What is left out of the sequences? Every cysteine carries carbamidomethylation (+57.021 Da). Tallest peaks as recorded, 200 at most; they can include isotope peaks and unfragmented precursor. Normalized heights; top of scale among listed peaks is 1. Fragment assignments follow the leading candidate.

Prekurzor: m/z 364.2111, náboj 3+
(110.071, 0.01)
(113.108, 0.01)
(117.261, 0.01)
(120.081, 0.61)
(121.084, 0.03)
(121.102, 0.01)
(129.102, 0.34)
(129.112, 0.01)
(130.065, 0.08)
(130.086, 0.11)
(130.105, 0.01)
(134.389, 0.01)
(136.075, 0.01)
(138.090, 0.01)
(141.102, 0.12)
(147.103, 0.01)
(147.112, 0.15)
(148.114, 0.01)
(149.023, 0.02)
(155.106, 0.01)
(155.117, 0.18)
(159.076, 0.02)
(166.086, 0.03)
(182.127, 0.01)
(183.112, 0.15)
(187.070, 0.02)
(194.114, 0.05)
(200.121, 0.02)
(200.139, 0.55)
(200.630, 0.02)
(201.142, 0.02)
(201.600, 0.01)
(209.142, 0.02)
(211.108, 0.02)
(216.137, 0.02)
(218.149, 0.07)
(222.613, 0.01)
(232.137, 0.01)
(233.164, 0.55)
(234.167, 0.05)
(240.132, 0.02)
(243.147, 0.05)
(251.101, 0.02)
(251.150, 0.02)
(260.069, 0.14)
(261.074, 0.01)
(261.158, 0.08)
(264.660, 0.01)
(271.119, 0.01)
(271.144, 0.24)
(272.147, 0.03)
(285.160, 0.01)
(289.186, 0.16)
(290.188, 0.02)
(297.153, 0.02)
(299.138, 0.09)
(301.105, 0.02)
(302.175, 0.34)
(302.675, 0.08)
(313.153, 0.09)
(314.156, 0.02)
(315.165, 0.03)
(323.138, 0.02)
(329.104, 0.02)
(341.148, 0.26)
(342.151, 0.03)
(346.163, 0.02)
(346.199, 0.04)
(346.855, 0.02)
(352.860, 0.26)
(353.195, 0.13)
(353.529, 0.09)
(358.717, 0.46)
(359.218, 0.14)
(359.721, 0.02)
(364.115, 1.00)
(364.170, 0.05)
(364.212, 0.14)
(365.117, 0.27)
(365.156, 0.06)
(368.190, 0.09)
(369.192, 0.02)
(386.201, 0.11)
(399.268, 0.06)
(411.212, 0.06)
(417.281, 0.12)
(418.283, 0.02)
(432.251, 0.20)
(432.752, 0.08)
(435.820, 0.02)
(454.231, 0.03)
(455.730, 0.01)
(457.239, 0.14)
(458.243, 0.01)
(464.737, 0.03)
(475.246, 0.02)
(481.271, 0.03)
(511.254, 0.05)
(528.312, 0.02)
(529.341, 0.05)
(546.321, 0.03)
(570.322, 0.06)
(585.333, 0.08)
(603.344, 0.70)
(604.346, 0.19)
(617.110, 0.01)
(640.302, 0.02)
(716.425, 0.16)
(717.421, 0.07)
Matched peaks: 120.08 (F immonium) | 121.08 (F immonium isotope) | 129.10 (y1-H2O) | 130.09 (y1-NH3) | 147.11 (y1) | 148.11 (y1 isotope) | 159.08 (int GE-CO) | 187.07 (int GE) | 200.14 (a2) | 200.63 (y4-NH3++) | 201.14 (a2 isotope) | 209.14 (y4++) | 211.11 (b2-NH3) | 218.15 (y2) | 233.16 (int IF-CO) | 234.17 (int IF-CO isotope) | 261.16 (int IF) | 264.66 (y5-H2O++) | 289.19 (y3) | 290.19 (y3 isotope) | 297.15 (int GEK-H2O) | 302.18 (y6++) | 302.68 (y6++ isotope) | 315.17 (int GEK) | 358.72 (y7++) | 359.22 (y7++ isotope) | 359.72 (y7++ 2nd isotope) | 364.21 (parent+++) | 386.20 (int GEKA) | 399.27 (y4-H2O) | 417.28 (y4) | 418.28 (y4 isotope) | 432.25 (y8++) | 432.75 (y8++ isotope) | 528.31 (y5-H2O) | 546.32 (y5) | 585.33 (y6-H2O) | 603.34 (y6) | 604.35 (y6 isotope) | 716.43 (y7)
Call: NIFLGEKAAK - 99%
Backbone bonds with an ion: 8 of 9
Precursor neutral mass: 1089.611 Da

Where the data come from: Species sampled: Homo sapiens. Cleaved with trypsin. How were the ions fragmented? By HCD.